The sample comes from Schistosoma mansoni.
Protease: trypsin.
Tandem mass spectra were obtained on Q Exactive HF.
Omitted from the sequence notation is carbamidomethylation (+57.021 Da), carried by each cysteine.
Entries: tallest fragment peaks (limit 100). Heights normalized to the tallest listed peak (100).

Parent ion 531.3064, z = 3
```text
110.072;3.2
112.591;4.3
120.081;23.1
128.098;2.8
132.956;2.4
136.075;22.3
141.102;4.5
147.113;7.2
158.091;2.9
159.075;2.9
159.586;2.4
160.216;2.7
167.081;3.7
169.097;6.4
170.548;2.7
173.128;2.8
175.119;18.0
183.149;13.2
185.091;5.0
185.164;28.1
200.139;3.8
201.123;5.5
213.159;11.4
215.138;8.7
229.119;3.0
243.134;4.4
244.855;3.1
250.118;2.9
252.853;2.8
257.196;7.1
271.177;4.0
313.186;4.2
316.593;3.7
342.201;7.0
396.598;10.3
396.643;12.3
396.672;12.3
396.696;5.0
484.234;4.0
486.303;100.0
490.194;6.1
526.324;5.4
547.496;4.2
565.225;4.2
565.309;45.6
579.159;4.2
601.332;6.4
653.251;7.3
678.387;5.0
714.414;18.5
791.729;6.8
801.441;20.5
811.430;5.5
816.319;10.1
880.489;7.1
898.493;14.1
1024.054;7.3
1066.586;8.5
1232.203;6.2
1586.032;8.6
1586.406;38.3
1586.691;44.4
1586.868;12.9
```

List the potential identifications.
LVEIAPAPSLDPTIR (confident, 99%)

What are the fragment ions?
158.091 [y1-NH3], 175.119 [y1], 185.164 [a2], 213.159 [b2], 271.177 [y2-NH3], 342.201 [b3], 486.303 [y4], 526.324 [b5], 601.332 [y5], 714.414 [y6], 801.441 [y7], 880.489 [y8-H2O], 898.493 [y8], 1066.586 [y10]
Further peaks fit a co-eluting peptide: YPNYDYPINYIR [z=3] - 565.309 [y4], 653.251 [b5], 678.387 [y5], 816.319 [b6]